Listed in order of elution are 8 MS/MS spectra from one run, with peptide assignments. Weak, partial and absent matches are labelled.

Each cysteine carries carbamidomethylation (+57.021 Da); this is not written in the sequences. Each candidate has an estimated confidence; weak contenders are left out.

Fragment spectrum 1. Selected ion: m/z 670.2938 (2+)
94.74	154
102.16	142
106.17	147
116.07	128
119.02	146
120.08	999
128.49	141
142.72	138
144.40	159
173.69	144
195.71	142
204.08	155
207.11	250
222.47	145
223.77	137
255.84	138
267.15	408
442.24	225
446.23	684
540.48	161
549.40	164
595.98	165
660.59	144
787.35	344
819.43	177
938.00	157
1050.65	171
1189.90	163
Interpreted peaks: 120.08 -> imm F, 267.15 -> a2, 446.23 -> y4, 787.35 -> y7
Match: FFEEPEDPSSR
Match confidence: 60%

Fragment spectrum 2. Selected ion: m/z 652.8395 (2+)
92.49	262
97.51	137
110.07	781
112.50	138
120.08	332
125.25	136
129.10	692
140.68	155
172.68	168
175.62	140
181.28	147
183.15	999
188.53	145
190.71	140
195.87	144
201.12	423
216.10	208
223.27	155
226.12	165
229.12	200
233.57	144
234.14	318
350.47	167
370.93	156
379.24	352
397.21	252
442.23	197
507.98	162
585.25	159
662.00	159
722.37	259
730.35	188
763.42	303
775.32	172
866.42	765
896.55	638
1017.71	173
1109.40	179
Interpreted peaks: 129.10 -> y1-H2O, 201.12 -> a2, 229.12 -> b2, 234.14 -> y2, 397.21 -> y3, 722.37 -> y6, 866.42 -> y8
Match: VEPISGPLDYSK
Match confidence: 90%

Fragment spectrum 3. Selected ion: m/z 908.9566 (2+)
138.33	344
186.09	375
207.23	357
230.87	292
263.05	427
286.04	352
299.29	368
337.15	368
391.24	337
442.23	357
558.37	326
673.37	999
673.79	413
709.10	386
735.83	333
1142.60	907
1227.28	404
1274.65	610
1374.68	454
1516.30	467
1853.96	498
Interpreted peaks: 186.09 -> b2, 391.24 -> y3, 673.37 -> y6, 1142.60 -> y11, 1374.68 -> y13
Match: GQASVTMGALNNPNAMLK
Match confidence: 90%

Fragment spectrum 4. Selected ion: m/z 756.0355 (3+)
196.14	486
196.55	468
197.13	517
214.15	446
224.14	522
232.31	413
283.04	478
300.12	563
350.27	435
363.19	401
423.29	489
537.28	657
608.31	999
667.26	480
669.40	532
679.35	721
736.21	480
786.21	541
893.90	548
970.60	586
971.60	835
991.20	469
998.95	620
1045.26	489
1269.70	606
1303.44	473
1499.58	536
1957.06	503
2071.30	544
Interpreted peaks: 537.28 -> y5, 608.31 -> y6, 679.35 -> y7, 998.95 -> y19(2+)
Match: GIVDTEDRDTLATAEAASAGFR
Match confidence: 60%

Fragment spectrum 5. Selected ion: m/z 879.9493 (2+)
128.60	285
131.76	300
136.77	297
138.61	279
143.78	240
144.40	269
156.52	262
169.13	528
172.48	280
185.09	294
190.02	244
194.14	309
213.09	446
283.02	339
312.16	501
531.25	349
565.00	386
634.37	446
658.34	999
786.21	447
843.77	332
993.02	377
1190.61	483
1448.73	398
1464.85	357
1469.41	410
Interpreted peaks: 185.09 -> a2, 213.09 -> b2, 312.16 -> b3, 658.34 -> y6, 1190.61 -> y11
Match: DPVSGLGINFTPVEGEK
Match confidence: 90%

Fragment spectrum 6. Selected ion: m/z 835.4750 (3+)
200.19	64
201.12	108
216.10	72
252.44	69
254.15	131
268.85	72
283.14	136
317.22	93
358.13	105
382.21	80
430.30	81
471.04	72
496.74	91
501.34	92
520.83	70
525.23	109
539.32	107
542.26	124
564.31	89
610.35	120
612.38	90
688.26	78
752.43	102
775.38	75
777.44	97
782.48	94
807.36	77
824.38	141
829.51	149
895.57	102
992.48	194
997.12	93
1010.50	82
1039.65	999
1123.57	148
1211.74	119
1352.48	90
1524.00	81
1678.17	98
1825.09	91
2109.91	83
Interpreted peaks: 201.12 -> SL internal, 216.10 -> TN internal, 283.14 -> PGQ internal, 317.22 -> y3, 358.13 -> NEN internal, 382.21 -> PGQV internal, 430.30 -> y4, 501.34 -> y5, 525.23 -> b5-NH3, 539.32 -> PLTNL internal, 542.26 -> b5, 610.35 -> PLTNLA internal, 782.48 -> y16-H2O(2+), 807.36 -> b8-NH3, 824.38 -> b8, 829.51 -> y8, 992.48 -> b10-H2O, 1010.50 -> b10, 1039.65 -> y10, 1123.57 -> b11, 1211.74 -> y12
Match: IANENPGQVSLVATAPLTNLALAVK
Match confidence: 90%

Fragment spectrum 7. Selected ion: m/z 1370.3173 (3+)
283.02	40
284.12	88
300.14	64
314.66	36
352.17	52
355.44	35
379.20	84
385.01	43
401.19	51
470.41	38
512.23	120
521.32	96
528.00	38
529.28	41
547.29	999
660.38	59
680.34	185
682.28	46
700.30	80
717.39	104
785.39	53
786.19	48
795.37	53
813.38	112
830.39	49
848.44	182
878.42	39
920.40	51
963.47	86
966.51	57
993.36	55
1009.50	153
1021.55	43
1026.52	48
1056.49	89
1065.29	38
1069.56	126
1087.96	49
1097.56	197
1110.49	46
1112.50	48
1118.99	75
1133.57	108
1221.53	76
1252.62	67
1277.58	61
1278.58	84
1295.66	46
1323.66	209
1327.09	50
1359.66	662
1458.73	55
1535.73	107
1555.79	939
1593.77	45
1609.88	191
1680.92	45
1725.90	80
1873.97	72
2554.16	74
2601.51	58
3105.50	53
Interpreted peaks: 284.12 -> PEG internal, 300.14 -> PAM internal, 352.17 -> FFG internal, 379.20 -> y3, 401.19 -> PAMT internal, 512.23 -> PEGLD internal, 521.32 -> b5, 529.28 -> y5-H2O, 547.29 -> y5, 660.38 -> y6, 680.34 -> y13(2+), 717.39 -> y7, 848.44 -> y8, 920.40 -> b17(2+), 963.47 -> y9, 966.51 -> b9, 1069.56 -> a10, 1097.56 -> b10, 1118.99 -> b20(2+), 1133.57 -> y11, 1277.58 -> b23(2+), 1295.66 -> a12, 1323.66 -> b12, 1359.66 -> y13, 1458.73 -> y14, 1535.73 -> b14, 1555.79 -> y15, 1725.90 -> y17, 2554.16 -> b23
Match: APVPRPGYQMPEPDGCSSYFFGLPVPEGLDMGIPAMTK
Match confidence: 90%

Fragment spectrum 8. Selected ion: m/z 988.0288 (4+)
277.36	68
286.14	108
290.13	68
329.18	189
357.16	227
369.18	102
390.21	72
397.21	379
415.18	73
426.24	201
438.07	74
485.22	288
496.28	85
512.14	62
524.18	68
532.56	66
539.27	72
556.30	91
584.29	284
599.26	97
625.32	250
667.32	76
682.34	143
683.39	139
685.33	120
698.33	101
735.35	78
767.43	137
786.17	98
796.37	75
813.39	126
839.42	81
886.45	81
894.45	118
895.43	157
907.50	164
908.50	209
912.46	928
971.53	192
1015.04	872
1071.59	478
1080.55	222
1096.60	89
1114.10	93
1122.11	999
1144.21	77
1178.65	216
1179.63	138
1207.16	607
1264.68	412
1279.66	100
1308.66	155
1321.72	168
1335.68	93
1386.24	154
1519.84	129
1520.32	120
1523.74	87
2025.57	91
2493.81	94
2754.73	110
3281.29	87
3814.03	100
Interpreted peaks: 286.14 -> IDG internal, 329.18 -> b3, 357.16 -> PMQ internal, 397.21 -> PAVE internal, 415.18 -> EIDG internal, 426.24 -> y4, 485.22 -> PMQQ internal, 539.27 -> b5-H2O, 584.29 -> PMQQV internal, 625.32 -> PAVEID internal, 667.32 -> b6-H2O, 683.39 -> y6, 685.33 -> b6, 796.37 -> b7-NH3, 813.39 -> b7, 894.45 -> b8-H2O, 895.43 -> b8-NH3, 907.50 -> y16(2+), 912.46 -> b8, 971.53 -> y17(2+), 1015.04 -> y18(2+), 1071.59 -> y19(2+), 1080.55 -> b10, 1122.11 -> y20(2+), 1178.65 -> y21(2+), 1207.16 -> y22(2+), 1264.68 -> y23(2+), 1308.66 -> b12
Match: TLNPMQQVPAVEIDGITLSQSLAVIQYINETRPGPR
Match confidence: 90%

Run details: Sample organism: Sparus aurata. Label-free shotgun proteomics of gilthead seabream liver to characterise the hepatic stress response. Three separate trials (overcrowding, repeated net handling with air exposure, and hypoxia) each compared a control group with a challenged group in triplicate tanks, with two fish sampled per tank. The proteins underwent trypsin digestion. Instrument for these spectra: Q Exactive.